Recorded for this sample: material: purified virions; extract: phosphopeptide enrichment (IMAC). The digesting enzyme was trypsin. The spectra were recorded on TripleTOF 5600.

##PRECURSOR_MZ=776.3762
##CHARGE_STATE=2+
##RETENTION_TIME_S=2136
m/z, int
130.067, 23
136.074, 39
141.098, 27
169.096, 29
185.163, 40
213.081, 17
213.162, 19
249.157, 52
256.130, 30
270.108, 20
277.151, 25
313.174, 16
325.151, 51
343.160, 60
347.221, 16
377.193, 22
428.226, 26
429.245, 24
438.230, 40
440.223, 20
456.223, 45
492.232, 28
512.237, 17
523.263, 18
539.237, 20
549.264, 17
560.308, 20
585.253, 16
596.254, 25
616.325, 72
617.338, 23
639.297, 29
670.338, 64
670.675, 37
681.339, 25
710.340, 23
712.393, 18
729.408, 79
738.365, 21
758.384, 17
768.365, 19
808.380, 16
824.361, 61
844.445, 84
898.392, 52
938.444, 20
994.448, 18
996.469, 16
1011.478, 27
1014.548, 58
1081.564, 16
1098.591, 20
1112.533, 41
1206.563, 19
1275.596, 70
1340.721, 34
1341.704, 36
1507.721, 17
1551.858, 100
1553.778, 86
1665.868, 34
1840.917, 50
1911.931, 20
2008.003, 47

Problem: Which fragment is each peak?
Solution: {"136.074": "immonium Y", "249.157": "a2", "277.151": "b2", "440.223": "b3", "492.232": "y4", "523.263": "b4-H2O", "639.297": "y5", "738.365": "y6", "898.392": "y7", "994.448": "y8-NH3", "1011.478": "y8", "1112.533": "y9", "1275.596": "y10"}

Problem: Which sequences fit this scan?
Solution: YLYTLC(+57.02)VFDTEK
Estimated confidence: secure, 99%

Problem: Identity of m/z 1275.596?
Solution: Assignment for m/z 1275.596: y10, i.e. the last 10 residues (YTLCVFDTEK), charge 1+.

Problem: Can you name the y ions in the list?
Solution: y4, y5, y6, y7, y8, y9 and y10.